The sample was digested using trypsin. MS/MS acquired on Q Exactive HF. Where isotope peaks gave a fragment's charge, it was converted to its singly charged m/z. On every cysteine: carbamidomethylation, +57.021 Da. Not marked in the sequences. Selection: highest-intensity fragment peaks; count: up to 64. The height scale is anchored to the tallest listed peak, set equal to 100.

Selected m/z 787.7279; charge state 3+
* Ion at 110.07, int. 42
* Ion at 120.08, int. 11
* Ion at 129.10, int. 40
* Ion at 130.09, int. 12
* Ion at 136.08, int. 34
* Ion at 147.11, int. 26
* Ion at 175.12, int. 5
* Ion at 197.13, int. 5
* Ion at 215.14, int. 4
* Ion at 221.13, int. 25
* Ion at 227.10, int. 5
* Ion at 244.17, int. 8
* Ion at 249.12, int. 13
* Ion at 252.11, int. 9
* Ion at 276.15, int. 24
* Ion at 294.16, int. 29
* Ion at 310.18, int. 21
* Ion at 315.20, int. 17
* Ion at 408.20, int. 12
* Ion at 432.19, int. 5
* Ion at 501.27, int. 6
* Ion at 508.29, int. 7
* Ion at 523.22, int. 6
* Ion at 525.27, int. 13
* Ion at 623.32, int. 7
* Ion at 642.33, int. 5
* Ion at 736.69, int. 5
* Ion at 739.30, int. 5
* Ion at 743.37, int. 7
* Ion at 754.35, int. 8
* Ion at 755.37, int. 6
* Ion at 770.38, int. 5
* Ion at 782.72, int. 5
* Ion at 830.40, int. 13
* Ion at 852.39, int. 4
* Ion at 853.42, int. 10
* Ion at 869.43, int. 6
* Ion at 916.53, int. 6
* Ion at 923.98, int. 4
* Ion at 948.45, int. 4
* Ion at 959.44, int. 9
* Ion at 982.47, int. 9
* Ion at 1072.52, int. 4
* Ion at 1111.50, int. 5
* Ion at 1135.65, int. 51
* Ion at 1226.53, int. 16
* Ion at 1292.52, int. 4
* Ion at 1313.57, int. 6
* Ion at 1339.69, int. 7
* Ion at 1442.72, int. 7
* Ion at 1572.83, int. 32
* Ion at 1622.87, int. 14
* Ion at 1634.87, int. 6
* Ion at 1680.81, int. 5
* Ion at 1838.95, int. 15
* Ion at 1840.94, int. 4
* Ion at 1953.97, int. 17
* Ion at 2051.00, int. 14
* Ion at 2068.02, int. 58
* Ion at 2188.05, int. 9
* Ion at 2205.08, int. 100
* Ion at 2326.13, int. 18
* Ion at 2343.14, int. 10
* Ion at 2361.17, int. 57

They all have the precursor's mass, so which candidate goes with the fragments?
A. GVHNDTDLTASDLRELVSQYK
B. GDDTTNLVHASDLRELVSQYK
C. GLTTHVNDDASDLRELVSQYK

(A)
b and y ions with a match: 16 for A, 7 for B and 7 for C.

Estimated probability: 99%
Identified fragments: 147.11 is y1 +K, 310.18 is y2 +Y, 525.27 is y4 +SQ, 1135.65 is y9, 1622.87 is y14, 1838.95 is y16 +TD, 1953.97 is y17 +D, 2068.02 is y18 +N, 2205.08 is y19 +H, 294.16 is b3 +GVH, 408.20 is b4 +N, 523.22 is b5 +D, 739.30 is b7 +TD, 852.39 is b8 +L, 1111.50 is b11 +TAS, 1226.53 is b12 +D, 130.09 is y1-NH3, 2051.00 is y18-NH3, 2188.05 is y19-NH3, 276.15 is b3-H2O, 129.10 is a2, 2361.17 is precursor, 197.13 is internal LT-H2O, 215.14 is internal LT, 252.11 is internal HN, 110.07 is Imm-H, 136.08 is Imm-Y